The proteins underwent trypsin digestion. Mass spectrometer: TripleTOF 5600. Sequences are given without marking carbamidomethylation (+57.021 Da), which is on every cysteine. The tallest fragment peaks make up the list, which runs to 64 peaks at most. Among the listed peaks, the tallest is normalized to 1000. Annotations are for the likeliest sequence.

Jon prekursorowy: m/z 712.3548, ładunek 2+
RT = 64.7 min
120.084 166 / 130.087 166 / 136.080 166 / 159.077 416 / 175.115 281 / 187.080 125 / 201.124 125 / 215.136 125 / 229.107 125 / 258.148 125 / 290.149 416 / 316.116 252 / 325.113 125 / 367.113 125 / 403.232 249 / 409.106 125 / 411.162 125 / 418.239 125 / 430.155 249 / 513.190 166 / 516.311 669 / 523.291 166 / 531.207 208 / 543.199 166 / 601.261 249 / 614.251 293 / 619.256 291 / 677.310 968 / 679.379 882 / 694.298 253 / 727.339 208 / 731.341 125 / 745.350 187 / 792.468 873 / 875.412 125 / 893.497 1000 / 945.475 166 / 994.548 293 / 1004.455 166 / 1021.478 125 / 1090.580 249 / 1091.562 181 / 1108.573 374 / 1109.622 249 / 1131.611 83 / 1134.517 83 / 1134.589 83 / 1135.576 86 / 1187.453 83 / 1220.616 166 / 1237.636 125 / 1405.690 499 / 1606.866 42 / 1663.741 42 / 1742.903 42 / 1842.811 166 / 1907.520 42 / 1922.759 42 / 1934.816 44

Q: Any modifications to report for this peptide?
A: No reportable modification.

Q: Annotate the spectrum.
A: 290.149: y2, 403.232: y3, 516.311: y4, 679.379: y5, 792.468: y6, 893.497: y7, 994.548: y8, 1237.636: y10, 316.116: b3, 430.155: b4, 531.207: b5, 745.350: b7, 1021.478: b9, 1134.589: b10, 1090.580: y9-H2O, 1091.562: y9-NH3, 1220.616: y10-NH3, 513.190: b5-H2O, 614.251: b6-H2O, 727.339: b7-H2O, 1004.455: b9-NH3, 159.077: a2

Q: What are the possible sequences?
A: {"DAENTTLYILDR": "99%"}